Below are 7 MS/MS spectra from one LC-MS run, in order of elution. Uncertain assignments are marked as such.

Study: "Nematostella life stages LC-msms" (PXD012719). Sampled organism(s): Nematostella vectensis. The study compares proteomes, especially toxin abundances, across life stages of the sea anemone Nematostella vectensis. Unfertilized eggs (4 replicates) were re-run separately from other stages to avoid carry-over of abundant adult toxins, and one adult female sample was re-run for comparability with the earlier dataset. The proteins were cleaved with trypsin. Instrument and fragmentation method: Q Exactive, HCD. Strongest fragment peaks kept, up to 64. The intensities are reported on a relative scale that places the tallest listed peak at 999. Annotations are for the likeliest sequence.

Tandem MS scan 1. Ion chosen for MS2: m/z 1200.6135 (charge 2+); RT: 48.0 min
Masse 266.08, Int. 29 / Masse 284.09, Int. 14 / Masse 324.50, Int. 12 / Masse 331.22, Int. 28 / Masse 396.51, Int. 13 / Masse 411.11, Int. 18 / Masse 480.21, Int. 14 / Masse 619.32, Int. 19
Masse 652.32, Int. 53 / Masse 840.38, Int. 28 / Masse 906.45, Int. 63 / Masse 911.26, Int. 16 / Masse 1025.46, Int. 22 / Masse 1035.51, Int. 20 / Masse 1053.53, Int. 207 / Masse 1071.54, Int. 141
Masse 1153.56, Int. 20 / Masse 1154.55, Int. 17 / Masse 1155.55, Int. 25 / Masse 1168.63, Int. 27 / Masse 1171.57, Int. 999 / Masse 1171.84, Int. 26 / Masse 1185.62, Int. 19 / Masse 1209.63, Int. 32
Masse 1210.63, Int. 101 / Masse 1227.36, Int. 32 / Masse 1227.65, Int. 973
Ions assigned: no assignments
Best hit: not identified

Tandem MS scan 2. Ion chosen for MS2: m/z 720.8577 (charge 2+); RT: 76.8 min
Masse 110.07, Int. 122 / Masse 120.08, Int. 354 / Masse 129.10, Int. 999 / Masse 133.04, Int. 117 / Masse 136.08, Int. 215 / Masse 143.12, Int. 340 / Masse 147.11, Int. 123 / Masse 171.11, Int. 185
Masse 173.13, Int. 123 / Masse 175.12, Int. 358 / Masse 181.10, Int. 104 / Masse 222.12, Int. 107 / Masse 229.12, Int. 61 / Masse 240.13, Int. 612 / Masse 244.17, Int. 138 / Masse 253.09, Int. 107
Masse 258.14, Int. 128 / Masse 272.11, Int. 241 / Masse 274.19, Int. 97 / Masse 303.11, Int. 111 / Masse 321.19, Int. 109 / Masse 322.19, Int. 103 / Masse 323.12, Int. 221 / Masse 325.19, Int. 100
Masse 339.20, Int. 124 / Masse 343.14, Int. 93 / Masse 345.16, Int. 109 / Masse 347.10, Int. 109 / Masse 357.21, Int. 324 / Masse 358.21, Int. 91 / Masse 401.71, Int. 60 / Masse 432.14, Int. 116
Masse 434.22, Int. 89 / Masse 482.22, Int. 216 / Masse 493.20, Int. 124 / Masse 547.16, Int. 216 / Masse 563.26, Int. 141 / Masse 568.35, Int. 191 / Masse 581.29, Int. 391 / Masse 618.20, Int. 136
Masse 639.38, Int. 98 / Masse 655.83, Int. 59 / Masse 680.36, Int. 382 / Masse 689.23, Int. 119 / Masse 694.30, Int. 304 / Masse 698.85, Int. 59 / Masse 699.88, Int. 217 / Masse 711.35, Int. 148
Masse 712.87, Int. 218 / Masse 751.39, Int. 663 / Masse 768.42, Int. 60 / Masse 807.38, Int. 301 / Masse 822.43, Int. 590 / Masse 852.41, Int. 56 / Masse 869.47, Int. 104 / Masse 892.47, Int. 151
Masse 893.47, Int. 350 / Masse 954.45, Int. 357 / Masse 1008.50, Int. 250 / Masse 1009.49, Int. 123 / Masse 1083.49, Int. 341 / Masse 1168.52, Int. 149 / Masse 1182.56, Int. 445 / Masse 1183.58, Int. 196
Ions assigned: y1 at 175.12 | y3 at 434.22 | y4 at 563.26 | y5 at 694.30 | y6 at 807.38 | y7 at 954.45 | y8 at 1083.49 | y9 at 1182.56 | y10(2+) at 655.83 | b2 at 258.14 | b3 at 357.21 | b2-H2O at 240.13 | b3-H2O at 339.20 | parent-H2O(2+) at 711.35 | Imm-F at 120.08
Best hit: EKVEFIMEQMR at M+1, probability 0.99

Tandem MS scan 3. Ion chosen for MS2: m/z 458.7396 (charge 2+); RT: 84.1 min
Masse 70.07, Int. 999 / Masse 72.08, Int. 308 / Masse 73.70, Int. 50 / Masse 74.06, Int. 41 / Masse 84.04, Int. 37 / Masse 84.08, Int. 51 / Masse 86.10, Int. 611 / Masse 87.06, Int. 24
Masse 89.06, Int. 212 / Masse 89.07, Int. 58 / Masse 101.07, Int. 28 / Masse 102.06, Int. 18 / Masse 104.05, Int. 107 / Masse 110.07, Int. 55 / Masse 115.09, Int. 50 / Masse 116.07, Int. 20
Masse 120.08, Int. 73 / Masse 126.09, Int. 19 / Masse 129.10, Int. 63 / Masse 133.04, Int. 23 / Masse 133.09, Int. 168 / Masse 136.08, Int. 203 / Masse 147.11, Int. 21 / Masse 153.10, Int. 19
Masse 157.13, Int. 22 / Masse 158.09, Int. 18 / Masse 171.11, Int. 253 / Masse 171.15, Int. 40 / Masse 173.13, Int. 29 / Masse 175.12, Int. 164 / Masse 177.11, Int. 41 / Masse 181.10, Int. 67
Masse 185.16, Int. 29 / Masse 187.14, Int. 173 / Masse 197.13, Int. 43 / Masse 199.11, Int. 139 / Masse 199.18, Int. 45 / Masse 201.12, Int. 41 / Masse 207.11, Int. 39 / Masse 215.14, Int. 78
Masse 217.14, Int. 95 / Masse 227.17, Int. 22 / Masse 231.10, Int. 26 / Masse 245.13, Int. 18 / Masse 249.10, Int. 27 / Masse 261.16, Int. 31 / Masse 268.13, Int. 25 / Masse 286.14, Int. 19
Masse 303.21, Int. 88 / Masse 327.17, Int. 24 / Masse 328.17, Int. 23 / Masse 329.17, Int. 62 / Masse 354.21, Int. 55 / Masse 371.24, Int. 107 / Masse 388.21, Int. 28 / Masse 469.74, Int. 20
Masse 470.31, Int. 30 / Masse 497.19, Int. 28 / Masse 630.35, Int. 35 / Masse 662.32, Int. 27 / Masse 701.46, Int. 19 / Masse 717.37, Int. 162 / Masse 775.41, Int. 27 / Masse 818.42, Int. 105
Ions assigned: y1 at 175.12 | y3 at 371.24 | y4 at 470.31 | y5 at 630.35 | y6 at 717.37 | y7 at 818.42 | b2 at 199.11 | b3 at 286.14 | y1-NH3 at 158.09 | y3-NH3 at 354.21 | b2-H2O at 181.10 | b3-H2O at 268.13 | a2 at 171.11 | internal-VP at 197.13 | Imm-P at 70.07 | Imm-V at 72.08 | Imm-T at 74.06 | Imm-C(cam) at 133.04
Best hit: PTSC(+57.02)VPVR at M+1, probability 0.99

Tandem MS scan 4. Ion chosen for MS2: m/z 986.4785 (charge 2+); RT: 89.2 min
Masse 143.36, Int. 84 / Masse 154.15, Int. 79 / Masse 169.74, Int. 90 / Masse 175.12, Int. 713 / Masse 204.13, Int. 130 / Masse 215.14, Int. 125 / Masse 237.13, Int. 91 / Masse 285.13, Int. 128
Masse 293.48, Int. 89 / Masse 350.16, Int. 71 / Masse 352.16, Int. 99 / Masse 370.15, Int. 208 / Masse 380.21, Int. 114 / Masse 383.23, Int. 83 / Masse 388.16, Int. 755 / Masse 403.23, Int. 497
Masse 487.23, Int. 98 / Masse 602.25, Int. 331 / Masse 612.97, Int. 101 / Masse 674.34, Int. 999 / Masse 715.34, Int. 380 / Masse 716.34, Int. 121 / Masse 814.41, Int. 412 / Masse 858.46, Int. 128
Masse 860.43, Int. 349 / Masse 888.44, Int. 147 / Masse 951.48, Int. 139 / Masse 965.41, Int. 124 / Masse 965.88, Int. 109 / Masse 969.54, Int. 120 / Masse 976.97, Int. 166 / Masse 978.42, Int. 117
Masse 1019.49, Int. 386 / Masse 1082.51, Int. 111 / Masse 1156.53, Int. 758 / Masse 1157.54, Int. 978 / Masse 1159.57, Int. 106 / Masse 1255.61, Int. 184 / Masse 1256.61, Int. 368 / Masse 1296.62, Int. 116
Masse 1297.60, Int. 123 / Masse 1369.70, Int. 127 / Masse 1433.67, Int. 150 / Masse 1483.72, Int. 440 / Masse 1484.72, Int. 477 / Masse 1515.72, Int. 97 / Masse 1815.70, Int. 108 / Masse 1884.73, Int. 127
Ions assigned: y1 at 175.12 | y3 at 403.23 | y6 at 674.34 | y8 at 888.44 | y9 at 1019.49 | y10 at 1156.53 | y11 at 1255.61 | y13 at 1483.72 | y15(2+) at 860.43 | b3 at 388.16 | b4 at 487.23 | b5 at 602.25 | b6 at 715.34 | b7 at 814.41 | b8 at 951.48 | b9 at 1082.51 | b11 at 1296.62 | b3-H2O at 370.15 | parent-NH3(2+) at 976.97 | internal-HV at 237.13 | internal-HVD at 352.16 | y10 isotope at 1157.54 | y11 isotope at 1256.61 | y13 isotope at 1484.72
Best hit: YSHVDLVHMVDGVDIDR at M+2, probability 0.99

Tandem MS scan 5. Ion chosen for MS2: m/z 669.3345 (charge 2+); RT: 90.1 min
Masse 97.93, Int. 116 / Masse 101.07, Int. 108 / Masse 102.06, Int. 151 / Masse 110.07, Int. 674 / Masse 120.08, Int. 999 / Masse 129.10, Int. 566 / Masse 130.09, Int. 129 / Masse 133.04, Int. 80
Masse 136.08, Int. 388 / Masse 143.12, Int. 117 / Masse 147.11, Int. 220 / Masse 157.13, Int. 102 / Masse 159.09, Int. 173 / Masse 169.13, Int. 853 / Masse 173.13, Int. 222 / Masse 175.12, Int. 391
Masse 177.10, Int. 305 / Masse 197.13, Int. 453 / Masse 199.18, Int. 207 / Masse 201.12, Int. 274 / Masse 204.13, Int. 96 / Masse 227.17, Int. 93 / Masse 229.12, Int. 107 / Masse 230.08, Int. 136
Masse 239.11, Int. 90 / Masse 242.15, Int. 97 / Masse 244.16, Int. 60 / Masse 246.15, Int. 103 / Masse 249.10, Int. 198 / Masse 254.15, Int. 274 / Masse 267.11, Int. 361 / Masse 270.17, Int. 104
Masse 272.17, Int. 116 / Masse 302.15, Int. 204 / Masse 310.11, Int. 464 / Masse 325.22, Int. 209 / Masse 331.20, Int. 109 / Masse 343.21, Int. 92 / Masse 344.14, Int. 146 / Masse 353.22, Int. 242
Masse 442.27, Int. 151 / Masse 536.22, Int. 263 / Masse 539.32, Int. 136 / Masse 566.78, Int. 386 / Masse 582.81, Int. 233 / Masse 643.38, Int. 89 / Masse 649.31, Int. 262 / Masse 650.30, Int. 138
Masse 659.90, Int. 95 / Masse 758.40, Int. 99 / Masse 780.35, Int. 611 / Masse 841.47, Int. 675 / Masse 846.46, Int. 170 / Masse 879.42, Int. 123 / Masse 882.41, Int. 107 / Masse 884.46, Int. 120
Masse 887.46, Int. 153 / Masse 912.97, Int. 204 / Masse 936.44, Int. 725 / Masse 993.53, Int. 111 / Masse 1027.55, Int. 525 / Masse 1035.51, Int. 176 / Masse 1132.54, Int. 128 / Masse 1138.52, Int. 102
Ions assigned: y1 at 175.12 | y4 at 536.22 | y5 at 649.31 | y6 at 780.35 | y7 at 879.42 | y8 at 936.44 | y9 at 1035.51 | y10(2+) at 566.78 | b3 at 302.15 | a2 at 177.10 | internal-PVG at 254.15 | internal-PVGV at 353.22 | Imm-F at 120.08 | Imm-C(cam) at 133.04
Best hit: GFPVGVMLSNC(+57.02)R at M+1, probability 0.90

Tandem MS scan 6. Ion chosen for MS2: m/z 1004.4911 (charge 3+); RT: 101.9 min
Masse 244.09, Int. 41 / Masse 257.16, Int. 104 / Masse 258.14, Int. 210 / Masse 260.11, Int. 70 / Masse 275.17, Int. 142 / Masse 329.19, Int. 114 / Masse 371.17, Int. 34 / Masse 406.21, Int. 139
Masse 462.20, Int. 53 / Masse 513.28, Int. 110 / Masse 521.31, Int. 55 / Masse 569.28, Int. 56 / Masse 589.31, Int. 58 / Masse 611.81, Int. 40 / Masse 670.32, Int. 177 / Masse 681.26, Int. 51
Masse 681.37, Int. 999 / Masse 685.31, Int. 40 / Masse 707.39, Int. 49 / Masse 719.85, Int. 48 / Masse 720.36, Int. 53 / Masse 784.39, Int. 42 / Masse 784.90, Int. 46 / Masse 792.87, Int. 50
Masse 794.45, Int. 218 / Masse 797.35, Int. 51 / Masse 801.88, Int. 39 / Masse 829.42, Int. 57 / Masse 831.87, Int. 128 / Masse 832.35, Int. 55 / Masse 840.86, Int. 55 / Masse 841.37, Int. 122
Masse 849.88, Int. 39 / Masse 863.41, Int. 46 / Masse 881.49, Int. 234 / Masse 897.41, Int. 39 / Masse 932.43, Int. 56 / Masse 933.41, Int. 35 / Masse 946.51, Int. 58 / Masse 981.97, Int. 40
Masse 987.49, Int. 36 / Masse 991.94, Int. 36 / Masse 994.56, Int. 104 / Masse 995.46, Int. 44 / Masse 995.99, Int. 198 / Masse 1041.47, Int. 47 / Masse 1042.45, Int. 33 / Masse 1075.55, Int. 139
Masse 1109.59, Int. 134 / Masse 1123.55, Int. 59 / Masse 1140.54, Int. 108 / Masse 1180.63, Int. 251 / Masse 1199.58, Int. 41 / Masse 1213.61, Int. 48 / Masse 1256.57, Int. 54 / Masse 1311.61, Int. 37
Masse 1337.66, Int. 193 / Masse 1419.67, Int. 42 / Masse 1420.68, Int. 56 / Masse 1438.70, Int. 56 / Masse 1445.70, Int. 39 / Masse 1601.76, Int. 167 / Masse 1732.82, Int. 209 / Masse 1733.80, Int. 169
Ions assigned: y3 at 329.19 | y5 at 513.28 | y7 at 681.37 | y8 at 794.45 | y9 at 881.49 | y10 at 994.56 | y11 at 1109.59 | y12 at 1180.63 | b2 at 244.09 | b10 at 1041.47 | b11 at 1140.54 | b17-H2O(2+) at 849.88
Best hit: NELFHGATNGVDN(+0.98)GTTSIADLSLPAPSGPR at M+2, probability 0.75; else NELFHGATNGVDNGTTSIADLSLPAPSGPR at M+3, probability 0.05; else NELFHGATN(+0.98)GVDNGTTSIADLSLPAPSGPR at M+2, probability 0.05

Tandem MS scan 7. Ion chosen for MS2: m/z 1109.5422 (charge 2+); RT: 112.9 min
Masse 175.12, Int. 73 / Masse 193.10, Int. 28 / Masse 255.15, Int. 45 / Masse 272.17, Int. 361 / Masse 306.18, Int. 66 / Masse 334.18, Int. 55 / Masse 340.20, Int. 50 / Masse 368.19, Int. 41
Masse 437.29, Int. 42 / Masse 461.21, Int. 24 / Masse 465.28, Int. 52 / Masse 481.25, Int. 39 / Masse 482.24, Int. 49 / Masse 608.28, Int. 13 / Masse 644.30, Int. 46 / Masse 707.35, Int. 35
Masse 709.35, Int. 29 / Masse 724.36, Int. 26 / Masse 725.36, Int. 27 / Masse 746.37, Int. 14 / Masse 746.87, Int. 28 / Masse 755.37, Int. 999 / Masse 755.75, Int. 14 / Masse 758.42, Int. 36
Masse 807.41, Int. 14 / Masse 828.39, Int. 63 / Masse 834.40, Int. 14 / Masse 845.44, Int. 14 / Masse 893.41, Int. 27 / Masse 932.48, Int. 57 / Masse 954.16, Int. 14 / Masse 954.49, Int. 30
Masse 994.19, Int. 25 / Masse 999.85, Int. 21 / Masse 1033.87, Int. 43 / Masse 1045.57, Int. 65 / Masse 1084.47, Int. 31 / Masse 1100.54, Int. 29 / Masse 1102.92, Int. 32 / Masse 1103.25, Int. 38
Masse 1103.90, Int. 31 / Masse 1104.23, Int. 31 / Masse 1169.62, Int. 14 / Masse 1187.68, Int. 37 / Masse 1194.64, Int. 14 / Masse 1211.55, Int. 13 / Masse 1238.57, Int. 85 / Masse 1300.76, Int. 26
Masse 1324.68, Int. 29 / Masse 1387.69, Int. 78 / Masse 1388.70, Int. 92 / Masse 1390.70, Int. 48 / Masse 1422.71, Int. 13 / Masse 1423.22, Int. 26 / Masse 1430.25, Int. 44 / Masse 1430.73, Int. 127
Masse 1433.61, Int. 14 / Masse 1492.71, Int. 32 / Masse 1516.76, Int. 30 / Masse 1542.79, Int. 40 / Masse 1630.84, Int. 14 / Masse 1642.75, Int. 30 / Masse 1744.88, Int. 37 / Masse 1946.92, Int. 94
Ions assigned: y1 at 175.12 | y2 at 272.17 | y6 at 828.39 | y12(2+) at 755.37 | b2 at 334.18 | b3 at 481.25 | b5 at 709.35 | b11 at 1390.70 | b15 at 1946.92 | y2-NH3 at 255.15 | y12-NH3 at 1492.71 | y12-NH3(2+) at 746.87 | a1 at 193.10 | a2 at 306.18 | parent-H2O(2+) at 1100.54
Best hit: (+57.02)-YLFIDPLAERDTYYEPR, probability 0.40